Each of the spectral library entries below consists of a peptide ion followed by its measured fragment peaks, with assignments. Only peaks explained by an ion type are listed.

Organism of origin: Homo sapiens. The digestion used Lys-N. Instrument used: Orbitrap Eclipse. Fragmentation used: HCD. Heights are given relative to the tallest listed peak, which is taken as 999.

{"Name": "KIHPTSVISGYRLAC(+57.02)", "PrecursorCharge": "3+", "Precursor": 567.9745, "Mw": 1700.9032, "peaks": [[133.043, 70, "immonium C(cam)"], [136.076, 110, "immonium Y"], [179.048, 132, "y1"], [379.245, 64, "b3"], [382.225, 66, "b7 2+"], [583.316, 79, "b11-H2O 2+"], [646.364, 81, "b6-H2O"], [682.336, 110, "y5"], [739.351, 388, "y6"], [745.437, 120, "b7-H2O"], [746.424, 68, "b7-NH3"], [763.445, 410, "b7"], [787.410, 89, "y14 2+"], [826.387, 999, "y7"]]}
Reliability: confident, 99%